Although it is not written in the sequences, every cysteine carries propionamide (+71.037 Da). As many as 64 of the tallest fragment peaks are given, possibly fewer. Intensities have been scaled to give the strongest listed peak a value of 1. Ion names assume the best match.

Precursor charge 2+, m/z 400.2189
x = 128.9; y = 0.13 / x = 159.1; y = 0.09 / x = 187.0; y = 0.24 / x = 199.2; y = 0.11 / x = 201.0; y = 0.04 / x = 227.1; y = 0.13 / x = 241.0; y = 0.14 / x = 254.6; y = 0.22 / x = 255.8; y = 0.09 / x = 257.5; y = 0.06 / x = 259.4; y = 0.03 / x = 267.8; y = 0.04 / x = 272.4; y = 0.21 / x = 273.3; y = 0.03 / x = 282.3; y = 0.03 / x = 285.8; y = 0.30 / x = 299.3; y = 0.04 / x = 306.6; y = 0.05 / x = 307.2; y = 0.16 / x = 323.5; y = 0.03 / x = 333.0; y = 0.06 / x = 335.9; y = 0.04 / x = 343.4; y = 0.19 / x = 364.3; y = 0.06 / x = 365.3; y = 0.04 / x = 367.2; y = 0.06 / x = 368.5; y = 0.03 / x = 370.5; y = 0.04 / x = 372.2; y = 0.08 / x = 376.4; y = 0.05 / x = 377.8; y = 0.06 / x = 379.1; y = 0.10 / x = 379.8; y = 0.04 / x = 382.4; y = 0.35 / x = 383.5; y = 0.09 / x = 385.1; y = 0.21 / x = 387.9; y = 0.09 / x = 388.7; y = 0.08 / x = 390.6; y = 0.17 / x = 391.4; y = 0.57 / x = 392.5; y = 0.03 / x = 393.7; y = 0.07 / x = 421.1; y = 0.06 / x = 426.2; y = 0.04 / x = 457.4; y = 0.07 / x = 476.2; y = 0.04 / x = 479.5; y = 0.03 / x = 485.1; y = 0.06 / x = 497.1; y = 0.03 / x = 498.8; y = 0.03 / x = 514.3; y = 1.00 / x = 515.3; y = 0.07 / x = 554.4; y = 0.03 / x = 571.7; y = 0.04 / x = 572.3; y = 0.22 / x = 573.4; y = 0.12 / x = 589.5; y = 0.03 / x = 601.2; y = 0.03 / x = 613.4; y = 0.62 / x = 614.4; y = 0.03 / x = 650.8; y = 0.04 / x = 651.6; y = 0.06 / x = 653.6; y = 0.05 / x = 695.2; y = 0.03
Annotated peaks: y_4 (457.4); y_5 +G (514.3); y_6 +V (613.4); y_6(2+) (307.2); b_2 +DA (187.0); a_2 (159.1); prec-H2O(2+) (391.4); y_5 isotope (515.3); y_6 isotope (614.4)
Best match: DAVGPNVK (prob. 98%)
Modified residues: none | Chemical formula: C34H58N10O12 | Monoisotopic mass: 798.4236 Da | Mass error: -0.4 ppm | Share of listed intensity explained: 38% | Cleavages seen: 3 of 7 | Measured neutral mass: 798.423 Da | Residues whose order the peaks leave open: D1-A2, P5-K8

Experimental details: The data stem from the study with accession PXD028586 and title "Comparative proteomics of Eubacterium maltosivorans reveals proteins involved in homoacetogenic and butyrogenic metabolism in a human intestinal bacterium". Sample source (organism): Eubacterium maltosivorans. Eubacterium maltosivorans, a human intestinal acetogen, was grown on lactate plus acetate, on H2/CO2, or on glucose to find proteins involved in lactate use and in the Wood-Ljungdahl pathway. Cell proteomes from each growth condition (three biological replicates each) were compared. The sample: material: cells; time: late exponential phase. Protein digestion was performed with trypsin. Peptides were fragmented with CID and the spectra were recorded on LTQ Orbitrap. MS2 resolution: low (0.5 m/z tolerance).